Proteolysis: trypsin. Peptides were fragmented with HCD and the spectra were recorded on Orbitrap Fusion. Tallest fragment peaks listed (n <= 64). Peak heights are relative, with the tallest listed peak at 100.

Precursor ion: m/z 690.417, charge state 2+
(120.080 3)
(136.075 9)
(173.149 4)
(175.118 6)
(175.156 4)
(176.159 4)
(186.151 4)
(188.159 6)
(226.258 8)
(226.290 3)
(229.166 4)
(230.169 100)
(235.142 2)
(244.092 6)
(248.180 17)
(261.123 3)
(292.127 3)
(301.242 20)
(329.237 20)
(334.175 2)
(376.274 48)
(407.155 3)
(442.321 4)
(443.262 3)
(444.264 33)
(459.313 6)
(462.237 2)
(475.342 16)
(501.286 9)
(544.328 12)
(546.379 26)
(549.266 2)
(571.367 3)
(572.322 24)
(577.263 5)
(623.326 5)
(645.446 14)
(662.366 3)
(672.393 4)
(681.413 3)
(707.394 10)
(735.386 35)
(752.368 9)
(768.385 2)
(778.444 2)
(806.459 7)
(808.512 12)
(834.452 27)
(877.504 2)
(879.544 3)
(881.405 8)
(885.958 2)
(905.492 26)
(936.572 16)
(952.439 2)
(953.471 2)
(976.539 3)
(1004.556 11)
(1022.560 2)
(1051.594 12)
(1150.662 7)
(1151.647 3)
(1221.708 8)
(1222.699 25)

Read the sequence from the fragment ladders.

From precursor m/z 690.417 and charge 2+, the neutral mass comes to 1378.819 Da.

The y series goes from the C-terminus, and its starting value is water plus a proton (19.018):
y1 376.274: +357.256 = K(+229.16)
y2 475.342: +99.068 = V
y3 546.379: +71.037 = A
y4 645.446: +99.067 = V
y5 808.512: +163.066 = Y
y6 879.544: +71.032 = A
y7 936.572: +57.028 = G
y8 1051.594: +115.022 = D
End of the y ladder to MH+: 328.23 = V with the terminal +229.16

Reading the b ions from the N-terminus, with a proton (1.007) as the start:
b1 329.237: +328.230 = V with the terminal +229.16
b2 444.264: +115.027 = D
b3 501.286: +57.022 = G
b4 572.322: +71.036 = A
b5 735.386: +163.064 = Y
b6 834.452: +99.066 = V
b7 905.492: +71.040 = A
b8 1004.556: +99.064 = V
The gap from the last b ion to the whole peptide (MH+, less water) is 357.26, which corresponds to K(+229.16)

Matched to [TMT6plex]-VDGAYVAVK[TMT6plex], 1378.823 Da calc.

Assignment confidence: 99%
Peak annotations: 376.274: y1 +K[TMT6plex] | 475.342: y2 +V | 546.379: y3 +A | 645.446: y4 +V | 808.512: y5 +Y | 879.544: y6 +A | 936.572: y7 +G | 1051.594: y8 +D | 329.237: b1 +[TMT6plex]-V | 444.264: b2 +D | 501.286: b3 +G | 572.322: b4 +A | 735.386: b5 +Y | 834.452: b6 +V | 905.492: b7 +A | 1004.556: b8 +V | 301.242: a1 | 544.328: a4 | 707.394: a5 | 806.459: a6 | 681.413: parent-H2O²⁺ | 244.092: internal-DGA | 292.127: internal-GAY | 334.175: internal-AYV | 407.155: internal-DGAY | 136.075: imm(Y) | 230.169: tag ion